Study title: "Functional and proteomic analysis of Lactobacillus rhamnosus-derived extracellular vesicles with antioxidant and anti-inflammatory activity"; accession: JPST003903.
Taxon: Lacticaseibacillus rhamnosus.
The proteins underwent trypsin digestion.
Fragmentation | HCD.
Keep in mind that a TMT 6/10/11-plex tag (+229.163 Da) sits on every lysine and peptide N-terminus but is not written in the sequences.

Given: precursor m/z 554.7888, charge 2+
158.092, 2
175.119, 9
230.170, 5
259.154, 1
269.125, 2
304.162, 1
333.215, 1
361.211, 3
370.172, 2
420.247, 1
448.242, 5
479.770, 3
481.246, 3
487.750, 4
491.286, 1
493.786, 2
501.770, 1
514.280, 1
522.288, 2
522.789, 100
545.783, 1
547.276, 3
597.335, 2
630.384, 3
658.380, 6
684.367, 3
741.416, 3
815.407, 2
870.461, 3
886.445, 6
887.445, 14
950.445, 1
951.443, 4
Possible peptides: {"MSPLM(ox)ER": 0.99}
Molecular formula: C43[13C]4H82N11[15N]O14S2
Calculated mass: 1107.5619 Da
Precursor error: +1.0 ppm
Intensity explained: 74%
Bond coverage: 5 of 6
Protein match: Probable nitronate monooxygenase (BWR10_10110, A0A171J788)
Observed mass: 1107.563 Da
Assignments: y_1-NH3 (158.09); y_1 (175.12); tag ion (230.17); y_2 (304.16); a_1 (333.22); b_1 (361.21); a_2 (420.25); b_2 (448.24); p-CH4SO++ (522.79); p-H2O++ (545.78); y_5-CH4SO (597.34); a_4 (630.38); b_4 (658.38); y_6-CH4SO (684.37); b_5-CH4SO (741.42); b_6-CH4SO (870.46)